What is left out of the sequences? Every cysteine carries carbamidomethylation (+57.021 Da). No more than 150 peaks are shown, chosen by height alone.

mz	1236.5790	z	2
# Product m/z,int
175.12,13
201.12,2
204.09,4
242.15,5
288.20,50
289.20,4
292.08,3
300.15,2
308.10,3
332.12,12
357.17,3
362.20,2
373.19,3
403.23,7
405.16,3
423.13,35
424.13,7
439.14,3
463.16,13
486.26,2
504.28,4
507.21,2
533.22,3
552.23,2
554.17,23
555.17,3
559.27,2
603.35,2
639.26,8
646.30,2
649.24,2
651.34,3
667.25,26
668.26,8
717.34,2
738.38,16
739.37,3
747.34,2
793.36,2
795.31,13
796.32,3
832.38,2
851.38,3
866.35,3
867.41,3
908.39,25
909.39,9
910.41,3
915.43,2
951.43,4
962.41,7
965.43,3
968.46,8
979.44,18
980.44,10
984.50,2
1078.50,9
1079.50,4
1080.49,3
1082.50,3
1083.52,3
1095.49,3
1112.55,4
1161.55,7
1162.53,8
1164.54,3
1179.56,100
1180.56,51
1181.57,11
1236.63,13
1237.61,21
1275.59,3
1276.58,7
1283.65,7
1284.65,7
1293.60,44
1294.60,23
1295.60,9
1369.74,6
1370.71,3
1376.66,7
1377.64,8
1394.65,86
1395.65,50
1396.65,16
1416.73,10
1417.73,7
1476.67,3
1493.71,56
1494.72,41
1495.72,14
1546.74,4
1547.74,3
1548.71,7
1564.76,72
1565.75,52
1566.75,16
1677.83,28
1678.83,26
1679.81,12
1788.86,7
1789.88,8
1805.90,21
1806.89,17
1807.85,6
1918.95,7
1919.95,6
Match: DFCMLQLAVTNPNTESFTDLR
Confidence: 99%
Other contenders: none found
Modified residues: only the fixed ones | Elemental formula: C106H166N28O36S2 | Theoretical neutral mass: 2471.1461 Da | Matched intensity: 86% | Bonds covered: 18 of 20 | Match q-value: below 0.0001 | Protein match: Uncharacterized protein (100115831, A0A7M7H1W5) | Protein positions: 97-117 | Taxon: Nasonia vitripennis | Order not shown by the fragments: D1-C3
Fragment ions: 1179.56: b10 | 1394.65: y12 | 1564.76: y14 | 1493.71: y13 | 1565.75: y14 isotope | 1180.56: b10 isotope | 1395.65: y12 isotope | 288.20: y2 | 1293.60: b11 | 1494.72: y13 isotope | 423.13: b3 | 1677.83: y15 | 667.25: b5 | 1678.83: y15 isotope | 908.39: b7 | 1294.60: b11 isotope | 554.17: b4 | 1805.90: y16 | 979.44: b8 | 1806.89: y16 isotope | 1566.75: y14 2nd isotope | 1396.65: y12 2nd isotope | 738.38: y6 | 1495.72: y13 2nd isotope | 175.12: y1 | 795.31: b6 | 1181.57: b10 2nd isotope | 980.44: b8 isotope | 909.39: b7 isotope | 1078.50: b9 | 1295.60: b11 2nd isotope | 668.26: b5 isotope | 639.26: a5 | 968.46: y8 | 1789.88: y16-NH3 isotope | 1377.64: y12-NH3 | 1162.53: b10-NH3 | 962.41: b8-NH3 | 1376.66: y12-H2O | 403.23: y3 | 1276.58: b11-NH3 | 1918.95: y17 | 1788.86: y16-NH3 | 424.13: b3 isotope | 1161.55: b10-H2O | 1919.95: y17 isotope | 504.28: y4 | 289.20: y2 isotope | 1546.74: y14-H2O | 1079.50: b9 isotope | 951.43: y8-NH3 | 1476.67: y13-NH3 | 405.16: internal-CML | 533.22: internal-CMLQ | 1547.74: y14-H2O isotope | 796.32: b6 isotope | 292.08: internal-CM | 1082.50: y9 | 867.41: y7 | 373.19: internal-MLQ | 555.17: b4 isotope | 439.14: internal-FCM | 1275.59: b11-H2O | 308.10: internal-FC | 651.34: y5 | 552.23: internal-FCML | 649.24: b5-H2O | 201.12: internal-VT | 486.26: y4-H2O

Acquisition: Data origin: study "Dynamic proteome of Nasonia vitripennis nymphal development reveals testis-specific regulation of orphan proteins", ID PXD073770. Sample origin: Nasonia vitripennis. Cleavage enzyme: trypsin. Note that the instrument was Q Exactive HF.